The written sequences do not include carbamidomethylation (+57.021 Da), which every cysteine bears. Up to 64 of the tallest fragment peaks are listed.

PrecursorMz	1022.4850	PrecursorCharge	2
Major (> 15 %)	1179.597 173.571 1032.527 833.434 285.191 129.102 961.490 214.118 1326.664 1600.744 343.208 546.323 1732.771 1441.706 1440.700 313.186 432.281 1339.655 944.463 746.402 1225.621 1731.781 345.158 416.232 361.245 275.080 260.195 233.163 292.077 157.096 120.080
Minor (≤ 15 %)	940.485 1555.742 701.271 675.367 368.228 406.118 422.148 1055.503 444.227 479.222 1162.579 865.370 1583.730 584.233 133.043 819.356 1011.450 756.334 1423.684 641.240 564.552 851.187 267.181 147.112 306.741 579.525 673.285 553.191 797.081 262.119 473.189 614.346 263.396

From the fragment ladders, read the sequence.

Since the precursor at m/z 1022.4850 has charge 2+, its neutral mass is 2042.955 Da.

y ions: C-terminus first, starting mass water plus a proton (19.018):
y1 147.112: +128.094 = K
y2 260.195: +113.083 = L/I
y3 361.245: +101.050 = T
y4 432.281: +71.036 = A
y5 546.323: +114.042 = N
y6 675.367: +129.044 = E
y7 746.402: +71.035 = A
y8 833.434: +87.032 = S
y9 961.490: +128.056 = Q
y10 1032.527: +71.037 = A
y11 1179.597: +147.070 = F
y12 1326.664: +147.067 = F
y13 1440.700: +114.036 = N
y14 1600.744: +160.044 = C(+57.02)
y15 1731.781: +131.037 = M
Interval from the last y ion to the full peptide (MH+): 312.18 = an unread stretch

From a start of one proton (1.007), the b ions read from the N-terminal end:
b? 157.096: +156.089 = possibly R, or G + V
b? 214.118: +57.022 = G
b? 313.186: +99.068 = V
b? 444.227: +131.041 = M
b? 865.370: +421.143 = an unread stretch

From these steps alone: [156.089]GVMCNFFAQSAENATLK. Mass does not tell L from I, so L stands for either.

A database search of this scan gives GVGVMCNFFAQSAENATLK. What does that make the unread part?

The gap of 156.089 is GV, calculated 156.090.
Total: 2042.955 Da calculated, 2042.955 Da from the precursor.

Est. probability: 99%
Fragment annotation:
  1179.60 y11+
  1032.53 y10+
  833.43 y8+
  285.19 a4+
  129.10 a2+
  961.49 y9+
  214.12 b3+
  1326.66 y12+
  1600.74 y14+
  546.32 y5+
  1732.77 y15+ 13C
  1441.71 y13+ 13C
  1440.70 y13+
  313.19 b4+
  432.28 y4+
  746.40 y7+
  1731.78 y15+
  416.23 a5+
  361.25 y3+
  275.08 internal CN
  260.20 y2+
  292.08 internal MC
  157.10 b2+
  120.08 imm. F
  701.27 b7-NH3+
  675.37 y6+
  406.12 internal MCN
  422.15 internal CNF
  444.23 b5+
  1162.58 y11-NH3+
  865.37 b8+
  1583.73 y14-NH3+
  133.04 imm. C(cam)
  1423.68 y13-NH3+
  147.11 y1+
  553.19 internal MCNF
  262.12 internal NF